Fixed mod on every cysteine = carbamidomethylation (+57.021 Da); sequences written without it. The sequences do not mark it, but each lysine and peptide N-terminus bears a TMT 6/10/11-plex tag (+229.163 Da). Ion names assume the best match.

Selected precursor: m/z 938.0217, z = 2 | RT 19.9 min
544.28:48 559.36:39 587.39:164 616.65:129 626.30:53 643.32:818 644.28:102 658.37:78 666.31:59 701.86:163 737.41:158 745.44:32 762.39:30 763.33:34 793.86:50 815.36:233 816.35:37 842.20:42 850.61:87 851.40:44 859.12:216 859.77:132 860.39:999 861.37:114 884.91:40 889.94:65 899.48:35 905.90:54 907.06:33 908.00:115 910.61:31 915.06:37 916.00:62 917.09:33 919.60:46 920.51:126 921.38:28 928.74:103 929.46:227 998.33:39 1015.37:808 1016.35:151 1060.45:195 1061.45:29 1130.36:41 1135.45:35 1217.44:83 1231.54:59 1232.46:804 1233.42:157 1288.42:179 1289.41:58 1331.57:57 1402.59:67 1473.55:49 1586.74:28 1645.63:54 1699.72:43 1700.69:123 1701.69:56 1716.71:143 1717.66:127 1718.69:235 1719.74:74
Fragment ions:
544.28	y5+
643.32	y6+
815.36	y8+
1015.37	y10+
1130.36	y11+
1217.44	y12+
1288.42	y13+
587.39	b1+
658.37	b2+
745.44	b3+
860.39	b4+
1060.45	b6+
1232.46	b8+
616.65	b8++
1331.57	b9+
1402.59	b10+
701.86	b10++
1473.55	b11+
737.41	b11++
1586.74	b12+
1700.69	b13+
626.30	y6-NH3+
998.33	y10-NH3+
559.36	a1+
928.74	prec-H2O++
644.28	y6+ 13C
816.35	y8+ 13C
861.37	b4+ 13C
1016.35	y10+ 13C
1061.45	b6+ 13C
1233.42	b8+ 13C
1289.41	y13+ 13C
1701.69	b13+ 13C
Assignment: KASDAEGDVAALNR
P(correct): 0.99
Modified residues: only the fixed ones; Bonds covered: 11 of 13; Protein: Isoform 2 of Tropomyosin alpha-4 chain (TPM4, P67936-2); Location: 77-90; Stretches of unproven order: A5-E6, G7-D8

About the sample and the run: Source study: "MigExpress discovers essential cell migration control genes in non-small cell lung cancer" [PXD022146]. Source organism: Homo sapiens. Sample conditions: material: cultured cells (cell lysate); medium: RPMI with 10% FBS. Proteolytic enzyme: trypsin. Acquisition details: instrument Orbitrap Fusion Lumos, fragmentation CID. MS2 resolution: low (0.5 m/z tolerance).